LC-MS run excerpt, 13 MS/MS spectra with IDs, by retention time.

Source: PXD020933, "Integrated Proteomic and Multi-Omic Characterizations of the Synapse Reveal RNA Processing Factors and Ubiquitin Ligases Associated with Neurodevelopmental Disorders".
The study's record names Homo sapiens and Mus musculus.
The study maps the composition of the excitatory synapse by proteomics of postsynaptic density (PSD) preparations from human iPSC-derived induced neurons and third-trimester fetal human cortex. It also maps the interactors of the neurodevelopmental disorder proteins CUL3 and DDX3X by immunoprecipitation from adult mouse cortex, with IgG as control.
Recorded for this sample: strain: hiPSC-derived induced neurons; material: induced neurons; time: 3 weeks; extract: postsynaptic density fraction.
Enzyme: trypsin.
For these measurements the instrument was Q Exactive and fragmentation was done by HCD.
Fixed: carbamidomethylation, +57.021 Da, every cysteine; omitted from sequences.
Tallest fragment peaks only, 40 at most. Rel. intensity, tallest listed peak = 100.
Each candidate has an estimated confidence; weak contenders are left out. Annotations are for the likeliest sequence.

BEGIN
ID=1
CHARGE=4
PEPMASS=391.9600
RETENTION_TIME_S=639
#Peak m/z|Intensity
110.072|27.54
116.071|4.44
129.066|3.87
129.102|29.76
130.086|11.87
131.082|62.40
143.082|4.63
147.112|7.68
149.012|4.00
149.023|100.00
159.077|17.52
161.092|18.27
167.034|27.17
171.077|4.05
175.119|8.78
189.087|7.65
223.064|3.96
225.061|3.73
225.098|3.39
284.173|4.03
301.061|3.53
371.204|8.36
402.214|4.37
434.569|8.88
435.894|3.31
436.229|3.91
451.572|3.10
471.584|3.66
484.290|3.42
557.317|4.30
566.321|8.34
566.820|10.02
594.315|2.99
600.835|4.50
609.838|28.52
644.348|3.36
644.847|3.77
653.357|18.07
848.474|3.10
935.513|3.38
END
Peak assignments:
110.072 H immonium
129.102 y1-H2O
130.086 y1-NH3
131.082 a2
147.112 y1
159.077 b2
161.092 internal-TS-CO
171.077 internal-TS-H2O
189.087 internal-TS
225.098 internal-SH
284.173 y2
371.204 y3
402.214 internal-SASR
484.290 y4
557.317 y10-H2O 2+
566.321 y10 2+
566.820 y10 2+ iso1
600.835 y11-H2O 2+
609.838 y11 2+
644.348 y12-H2O 2+
644.847 y12-NH3 2+
653.357 y12 2+
ID: SATSSASRPHVLSHK (secure)
Theoretical neutral mass: 1563.8118 Da | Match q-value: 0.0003 | Protein's organism: Homo sapiens | Measured neutral mass: 1563.811 Da

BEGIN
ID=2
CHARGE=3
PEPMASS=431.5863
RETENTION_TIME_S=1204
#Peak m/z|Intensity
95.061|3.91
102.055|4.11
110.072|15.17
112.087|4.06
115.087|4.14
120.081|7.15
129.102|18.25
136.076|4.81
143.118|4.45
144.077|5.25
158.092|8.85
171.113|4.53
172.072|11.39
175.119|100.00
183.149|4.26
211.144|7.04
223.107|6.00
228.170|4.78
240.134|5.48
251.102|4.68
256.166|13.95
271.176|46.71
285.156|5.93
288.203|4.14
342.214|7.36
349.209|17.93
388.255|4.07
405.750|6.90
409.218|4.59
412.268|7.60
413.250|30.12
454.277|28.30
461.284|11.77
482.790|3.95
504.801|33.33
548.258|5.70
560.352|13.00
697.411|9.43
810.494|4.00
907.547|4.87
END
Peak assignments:
110.072 H immonium
112.087 R-NH3 immonium
143.118 internal-GI-CO
144.077 a2
158.092 y1-NH3
171.113 internal-GI
172.072 b2
175.119 y1
183.149 internal-PL-CO
211.144 internal-PL
285.156 b3
349.209 y6 2+
405.750 y7 2+
454.277 y8 2+
461.284 y4
504.801 y9 2+
560.352 y5
697.411 y6
810.494 y7
907.547 y8
ID: NGITPLHVASKR (secure)
Theoretical neutral mass: 1291.7361 Da | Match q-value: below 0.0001 | Measured neutral mass: 1291.737 Da

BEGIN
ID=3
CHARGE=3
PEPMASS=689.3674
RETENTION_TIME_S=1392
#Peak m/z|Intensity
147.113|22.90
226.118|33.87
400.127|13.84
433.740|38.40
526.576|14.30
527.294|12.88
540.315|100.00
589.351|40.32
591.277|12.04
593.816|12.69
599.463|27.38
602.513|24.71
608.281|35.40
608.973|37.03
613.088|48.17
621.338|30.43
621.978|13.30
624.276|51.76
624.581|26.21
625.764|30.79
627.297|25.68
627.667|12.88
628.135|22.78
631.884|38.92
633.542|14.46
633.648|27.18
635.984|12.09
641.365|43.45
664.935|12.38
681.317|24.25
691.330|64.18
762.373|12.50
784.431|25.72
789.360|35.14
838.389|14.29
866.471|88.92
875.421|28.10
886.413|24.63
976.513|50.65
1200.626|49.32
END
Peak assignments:
147.113 y1
433.740 y8 2+
527.294 b5
540.315 y5
641.365 y6
784.431 b7
866.471 y8
1200.626 b11
ID: AIRGEKELSSEPQTPPAQK (probable)
Theoretical neutral mass: 2065.0804 Da | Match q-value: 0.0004 | Protein's organism: Homo sapiens | Measured neutral mass: 2065.080 Da

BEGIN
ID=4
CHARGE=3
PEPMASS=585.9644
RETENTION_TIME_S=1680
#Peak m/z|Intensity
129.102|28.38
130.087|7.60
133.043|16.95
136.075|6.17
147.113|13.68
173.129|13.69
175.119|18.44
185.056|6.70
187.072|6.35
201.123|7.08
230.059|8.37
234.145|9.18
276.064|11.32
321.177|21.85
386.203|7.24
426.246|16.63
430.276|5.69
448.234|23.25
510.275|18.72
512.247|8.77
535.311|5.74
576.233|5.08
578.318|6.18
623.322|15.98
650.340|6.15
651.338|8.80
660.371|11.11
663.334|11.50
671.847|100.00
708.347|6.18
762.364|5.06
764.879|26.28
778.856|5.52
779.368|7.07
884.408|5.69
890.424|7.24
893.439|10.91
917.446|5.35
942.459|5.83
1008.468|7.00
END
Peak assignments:
175.119 y1
187.072 internal-GE
426.246 y4
510.275 y10 2+
623.322 y12 2+
663.334 y13-NH3 2+
671.847 y13 2+
764.879 y15 2+
ID: AGVGEPPEPGGRPEPGPR (probable)
Theoretical neutral mass: 1754.8700 Da | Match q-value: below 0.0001 | Protein's organism: Homo sapiens | Measured neutral mass: 1754.871 Da

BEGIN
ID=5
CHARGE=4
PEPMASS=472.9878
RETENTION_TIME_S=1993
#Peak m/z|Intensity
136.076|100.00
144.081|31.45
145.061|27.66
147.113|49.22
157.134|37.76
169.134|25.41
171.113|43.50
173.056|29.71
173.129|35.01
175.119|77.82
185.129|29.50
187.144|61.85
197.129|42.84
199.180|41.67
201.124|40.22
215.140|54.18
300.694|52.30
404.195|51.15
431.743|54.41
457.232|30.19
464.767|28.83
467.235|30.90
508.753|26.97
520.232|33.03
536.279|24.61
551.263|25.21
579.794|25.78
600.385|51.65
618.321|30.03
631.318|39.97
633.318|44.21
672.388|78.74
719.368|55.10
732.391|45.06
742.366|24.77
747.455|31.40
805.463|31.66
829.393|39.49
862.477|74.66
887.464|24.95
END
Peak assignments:
136.076 Y immonium
145.061 a2
147.113 y1
173.056 b2
431.743 y7 2+
618.321 y10-NH3 2+
805.463 y6
862.477 y7
887.464 y16 2+
ID: DGGAQHAQYVGPYRLEK (probable)
Theoretical neutral mass: 1887.9228 Da | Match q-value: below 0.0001 | Protein's organism: Homo sapiens | Measured neutral mass: 1887.922 Da

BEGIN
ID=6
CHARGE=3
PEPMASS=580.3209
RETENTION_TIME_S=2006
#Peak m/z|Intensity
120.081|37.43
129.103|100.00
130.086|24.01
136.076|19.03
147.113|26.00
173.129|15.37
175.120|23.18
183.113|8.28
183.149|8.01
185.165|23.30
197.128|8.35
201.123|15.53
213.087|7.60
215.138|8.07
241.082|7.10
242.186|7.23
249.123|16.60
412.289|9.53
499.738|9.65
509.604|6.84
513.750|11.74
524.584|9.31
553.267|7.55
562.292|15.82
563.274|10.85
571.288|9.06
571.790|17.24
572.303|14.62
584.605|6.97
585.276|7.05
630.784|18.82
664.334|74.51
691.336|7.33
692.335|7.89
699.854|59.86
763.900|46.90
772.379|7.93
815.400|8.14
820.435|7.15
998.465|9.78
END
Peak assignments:
175.120 y1
185.165 a2
412.289 b4
509.604 y13 3+
664.334 y11 2+
691.336 y12-NH3 2+
699.854 y12 2+
763.900 y13 2+
820.435 y14 2+
ID: VLKAPVEELDREGQR (probable)
Theoretical neutral mass: 1737.9373 Da | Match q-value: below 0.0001 | Measured neutral mass: 1737.941 Da

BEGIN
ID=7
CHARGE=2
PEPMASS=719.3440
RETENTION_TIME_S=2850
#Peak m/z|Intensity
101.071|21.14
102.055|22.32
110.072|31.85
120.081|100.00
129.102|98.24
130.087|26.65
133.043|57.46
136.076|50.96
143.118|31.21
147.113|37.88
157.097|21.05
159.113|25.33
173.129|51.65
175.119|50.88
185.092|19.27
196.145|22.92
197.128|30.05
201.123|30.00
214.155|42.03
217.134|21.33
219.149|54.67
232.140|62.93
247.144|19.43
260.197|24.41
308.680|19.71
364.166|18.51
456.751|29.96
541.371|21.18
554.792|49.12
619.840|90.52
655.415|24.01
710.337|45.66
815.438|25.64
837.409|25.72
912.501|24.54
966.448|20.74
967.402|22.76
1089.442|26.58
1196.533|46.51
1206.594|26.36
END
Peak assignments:
101.071 a1
102.055 E immonium
120.081 F immonium
133.043 C(cam) immonium
175.119 y1
214.155 a2
710.337 precursor-H2O 2+
837.409 y6
966.448 y7
1196.533 y9
ID: QITEENFQLCR (probable)
Theoretical neutral mass: 1436.6718 Da | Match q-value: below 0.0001 | Measured neutral mass: 1436.673 Da

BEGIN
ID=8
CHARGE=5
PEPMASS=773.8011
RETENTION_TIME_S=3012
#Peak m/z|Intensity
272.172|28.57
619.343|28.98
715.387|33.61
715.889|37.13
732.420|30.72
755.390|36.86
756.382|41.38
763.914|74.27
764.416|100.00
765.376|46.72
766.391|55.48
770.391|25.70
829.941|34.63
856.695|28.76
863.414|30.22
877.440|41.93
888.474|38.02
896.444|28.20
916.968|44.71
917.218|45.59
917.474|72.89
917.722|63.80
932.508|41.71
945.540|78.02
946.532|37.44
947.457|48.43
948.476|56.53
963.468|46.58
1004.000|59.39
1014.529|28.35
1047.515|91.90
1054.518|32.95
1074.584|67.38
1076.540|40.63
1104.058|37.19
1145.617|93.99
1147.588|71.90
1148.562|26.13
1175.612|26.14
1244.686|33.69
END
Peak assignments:
619.343 y6
715.387 y15 2+
715.889 y15 2+ iso1
732.420 y7
770.391 precursor-NH3 5+
829.941 y17 2+
945.540 y10
963.468 b20 2+
1047.515 b22 2+
1074.584 y11
1104.058 b23 2+
1145.617 y12
1244.686 y13
ID: SLDGAAAVDSADRSPRPTSAPAITQGQVAEGGVLDASAKK (probable)
Theoretical neutral mass: 3863.9613 Da | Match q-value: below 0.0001 | Protein's organism: Homo sapiens | Measured neutral mass: 3863.969 Da

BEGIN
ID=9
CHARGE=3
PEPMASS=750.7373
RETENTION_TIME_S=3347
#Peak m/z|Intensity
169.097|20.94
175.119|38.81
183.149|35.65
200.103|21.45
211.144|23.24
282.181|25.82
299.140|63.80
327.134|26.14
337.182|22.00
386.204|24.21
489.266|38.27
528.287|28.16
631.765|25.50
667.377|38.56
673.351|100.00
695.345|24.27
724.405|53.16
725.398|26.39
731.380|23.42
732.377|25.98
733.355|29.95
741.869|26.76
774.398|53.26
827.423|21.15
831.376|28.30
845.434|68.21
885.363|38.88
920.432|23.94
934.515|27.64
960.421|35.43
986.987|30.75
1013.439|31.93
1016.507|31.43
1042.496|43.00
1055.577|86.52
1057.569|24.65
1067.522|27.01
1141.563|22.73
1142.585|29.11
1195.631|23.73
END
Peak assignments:
169.097 internal-AP
183.149 internal-PL-CO
211.144 internal-PL
282.181 internal-PAL
337.182 y7 2+
386.204 b4
489.266 y5
528.287 y11 2+
667.377 b7
673.351 y7
724.405 b8
774.398 y8
827.423 y9-H2O
845.434 y9
1055.577 y11
1195.631 b13
ID: KDAAPALGPLSSSPLATPSPSGTK (probable)
Theoretical neutral mass: 2249.1903 Da | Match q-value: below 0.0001 | Protein's organism: Homo sapiens | Measured neutral mass: 2249.190 Da

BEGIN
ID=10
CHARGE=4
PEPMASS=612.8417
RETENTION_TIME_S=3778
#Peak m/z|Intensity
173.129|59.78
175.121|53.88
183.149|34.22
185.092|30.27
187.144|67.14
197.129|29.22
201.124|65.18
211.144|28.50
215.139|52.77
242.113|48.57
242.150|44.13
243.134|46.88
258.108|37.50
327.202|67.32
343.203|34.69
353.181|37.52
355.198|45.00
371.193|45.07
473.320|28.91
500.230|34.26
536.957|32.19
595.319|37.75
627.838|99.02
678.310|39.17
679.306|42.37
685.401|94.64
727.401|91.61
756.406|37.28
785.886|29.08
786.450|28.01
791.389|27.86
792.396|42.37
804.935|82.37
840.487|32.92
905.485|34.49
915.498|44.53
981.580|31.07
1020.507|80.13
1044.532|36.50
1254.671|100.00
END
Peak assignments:
175.121 y1
183.149 internal-LP-CO
185.092 internal-PS
211.144 internal-LP
215.139 internal-LE-CO
242.113 internal-PSG
243.134 internal-LE
343.203 b3
355.198 b7-H2O 2+
473.320 y4
536.957 y15 3+
627.838 y11 2+
685.401 y6
727.401 b7
756.406 y14 2+
786.450 y7
804.935 y15 2+
840.487 b8
915.498 y8
1044.532 y9
1254.671 y11
ID: VDKEAALLPSGLPLEETPDGKLR (secure)
Theoretical neutral mass: 2447.3272 Da | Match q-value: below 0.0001 | Protein's organism: Homo sapiens | Measured neutral mass: 2447.338 Da

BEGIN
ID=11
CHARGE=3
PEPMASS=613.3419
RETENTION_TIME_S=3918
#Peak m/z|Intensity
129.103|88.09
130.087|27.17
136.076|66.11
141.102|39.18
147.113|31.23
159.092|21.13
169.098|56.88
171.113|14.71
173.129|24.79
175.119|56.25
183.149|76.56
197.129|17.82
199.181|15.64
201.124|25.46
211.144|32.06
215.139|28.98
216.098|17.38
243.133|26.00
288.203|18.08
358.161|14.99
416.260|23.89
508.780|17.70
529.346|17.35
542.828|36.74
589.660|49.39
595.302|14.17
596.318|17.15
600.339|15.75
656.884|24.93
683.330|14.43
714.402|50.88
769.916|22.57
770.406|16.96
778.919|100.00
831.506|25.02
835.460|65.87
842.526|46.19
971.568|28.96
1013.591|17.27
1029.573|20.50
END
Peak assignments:
141.102 a2
169.098 b2
175.119 y1
183.149 internal-PI-CO
211.144 internal-PI
215.139 internal-IE-CO
243.133 internal-IE
358.161 internal-IED
416.260 y3
529.346 y4
542.828 y9 2+
589.660 y15 3+
600.339 y10 2+
656.884 y11 2+
683.330 internal-PIEDLD
714.402 y12 2+
769.916 y13-H2O 2+
770.406 y13-NH3 2+
778.919 y13 2+
835.460 y14 2+
842.526 y7
971.568 y8
ID: APIEDLDLEGQKLLQR (secure)
Theoretical neutral mass: 1836.9945 Da | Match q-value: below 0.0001 | Measured neutral mass: 1837.004 Da

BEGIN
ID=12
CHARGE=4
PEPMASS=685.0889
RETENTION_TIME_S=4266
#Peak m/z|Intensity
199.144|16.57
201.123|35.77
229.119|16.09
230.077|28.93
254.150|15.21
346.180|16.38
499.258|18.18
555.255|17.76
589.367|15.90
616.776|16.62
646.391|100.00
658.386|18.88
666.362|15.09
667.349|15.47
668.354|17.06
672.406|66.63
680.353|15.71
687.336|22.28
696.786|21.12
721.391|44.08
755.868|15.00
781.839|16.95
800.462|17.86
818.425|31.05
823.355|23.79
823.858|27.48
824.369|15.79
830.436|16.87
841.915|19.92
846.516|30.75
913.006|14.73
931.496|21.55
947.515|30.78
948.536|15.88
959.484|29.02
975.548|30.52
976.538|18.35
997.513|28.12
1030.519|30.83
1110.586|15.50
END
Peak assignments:
589.367 y5
616.776 b10 2+
646.391 y6
696.786 b11 2+
781.839 b13 2+
823.355 b14-H2O 2+
823.858 b14-NH3 2+
846.516 y8
975.548 y9
ID: HNKPDEGYYQCVATVESLGTIISR (probable)
Theoretical neutral mass: 2736.3177 Da | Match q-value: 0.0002 | Protein's organism: Homo sapiens | Measured neutral mass: 2736.326 Da

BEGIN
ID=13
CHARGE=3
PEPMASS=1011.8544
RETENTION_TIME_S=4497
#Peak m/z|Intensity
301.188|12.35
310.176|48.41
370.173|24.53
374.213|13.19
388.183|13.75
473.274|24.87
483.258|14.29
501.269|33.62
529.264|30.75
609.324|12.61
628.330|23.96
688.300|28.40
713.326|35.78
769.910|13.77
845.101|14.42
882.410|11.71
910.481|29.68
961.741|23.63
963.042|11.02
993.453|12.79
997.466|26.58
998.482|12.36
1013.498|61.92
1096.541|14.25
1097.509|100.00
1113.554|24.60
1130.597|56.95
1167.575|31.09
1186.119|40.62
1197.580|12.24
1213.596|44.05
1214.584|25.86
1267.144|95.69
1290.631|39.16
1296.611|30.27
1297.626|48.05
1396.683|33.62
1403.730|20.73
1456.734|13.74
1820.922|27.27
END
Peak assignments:
310.176 y2
370.173 b5-H2O
388.183 b5
473.274 a6
483.258 b6-H2O
501.269 b6
609.324 y5
713.326 internal-PYHSEV
997.466 y8
1096.541 y9
1167.575 y10
1213.596 b12
1267.144 y22 2+
1296.611 y11
1820.922 y16
ID: TAASGIPYHSEVPVSLKEAVCEVALDYK (probable)
Theoretical neutral mass: 3032.5165 Da | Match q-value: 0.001 | Protein's organism: Homo sapiens | Measured neutral mass: 3032.541 Da